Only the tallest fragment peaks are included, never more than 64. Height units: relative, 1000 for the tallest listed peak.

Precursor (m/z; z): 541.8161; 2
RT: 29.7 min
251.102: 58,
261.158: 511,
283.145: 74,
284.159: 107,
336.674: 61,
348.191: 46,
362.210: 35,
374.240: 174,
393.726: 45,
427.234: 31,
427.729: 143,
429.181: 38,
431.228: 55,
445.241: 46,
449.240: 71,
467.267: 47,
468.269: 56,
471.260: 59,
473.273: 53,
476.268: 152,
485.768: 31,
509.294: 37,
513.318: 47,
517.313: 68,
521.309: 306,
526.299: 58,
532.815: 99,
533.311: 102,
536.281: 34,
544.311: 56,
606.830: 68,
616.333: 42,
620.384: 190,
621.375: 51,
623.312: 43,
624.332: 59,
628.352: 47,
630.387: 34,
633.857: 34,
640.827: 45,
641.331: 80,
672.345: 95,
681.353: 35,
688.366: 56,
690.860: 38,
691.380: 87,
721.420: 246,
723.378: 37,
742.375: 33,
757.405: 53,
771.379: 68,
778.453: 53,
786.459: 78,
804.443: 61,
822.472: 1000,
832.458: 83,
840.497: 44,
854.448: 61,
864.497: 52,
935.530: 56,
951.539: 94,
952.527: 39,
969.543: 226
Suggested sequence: LFTTVFLNK
Estimated confidence: 0.99
Monoisotopic mass: 1081.6172 Da
Share of listed intensity explained: 58%
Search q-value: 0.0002
Observed mass: 1081.618 Da
Peptide ends: one end was not made by the enzyme
Ion assignments:
261.158 b2
348.191 internal-TVF
362.210 b3
374.240 y3
445.241 b4-H2O
449.240 internal-FTTV
476.268 y8-H2O²⁺
521.309 y4
532.815 precursor-H2O²⁺
533.311 precursor-NH3²⁺
544.311 b5-H2O
620.384 y5
691.380 b6-H2O
721.420 y6
822.472 b7
951.539 y8-H2O
952.527 y8-NH3
969.543 y8

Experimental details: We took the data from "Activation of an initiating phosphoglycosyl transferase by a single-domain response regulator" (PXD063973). The sample originates from Myxococcus xanthus DK 1622. Experimental condition: strain: DK1622 background; material: cells. Proteins were proteolysed with trypsin. Measured on Orbitrap Exploris 480 (HCD).